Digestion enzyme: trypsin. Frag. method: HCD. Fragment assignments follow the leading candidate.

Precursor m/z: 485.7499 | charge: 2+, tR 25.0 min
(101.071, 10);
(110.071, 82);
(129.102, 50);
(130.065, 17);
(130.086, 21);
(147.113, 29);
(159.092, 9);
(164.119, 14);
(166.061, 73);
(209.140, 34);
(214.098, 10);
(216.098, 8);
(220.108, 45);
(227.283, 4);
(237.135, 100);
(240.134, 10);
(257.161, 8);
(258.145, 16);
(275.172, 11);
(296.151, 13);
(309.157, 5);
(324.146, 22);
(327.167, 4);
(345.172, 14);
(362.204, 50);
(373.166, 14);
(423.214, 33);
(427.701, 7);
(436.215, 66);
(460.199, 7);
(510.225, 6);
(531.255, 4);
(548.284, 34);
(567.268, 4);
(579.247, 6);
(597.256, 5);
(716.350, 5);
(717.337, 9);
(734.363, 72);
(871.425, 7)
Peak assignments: y1 +K 147.113 | y2 +Q 275.172 | y3 +S 362.204 | y4 +W 548.284 | y5 +W 734.363 | y6 +H 871.425 | y6++ 436.215 | b2 +VH 237.135 | b3 +W 423.214 | y1-H2O 129.102 | y1-NH3 130.086 | y2-H2O 257.161 | y2-NH3 258.145 | y4-NH3 531.255 | y5-H2O 716.350 | y5-NH3 717.337 | y6-NH3++ 427.701 | a2 209.140 | SQ internal 216.098 | HW-CO internal 296.151 | HW internal 324.146 | WW-CO internal 345.172 | WW internal 373.166 | WWS internal 460.199 | HWW internal 510.225 | HWWS internal 597.256 | immonium Q 101.071 | immonium H 110.071 | immonium W 159.092
Candidates, best first: {"VHWWSQK": "firm, 99%"}
Mods: none; Molecular formula: C47H63N13O10; Explained intensity: 79%; Cleavage: one end was not made by the enzyme; Stretches of unproven order: none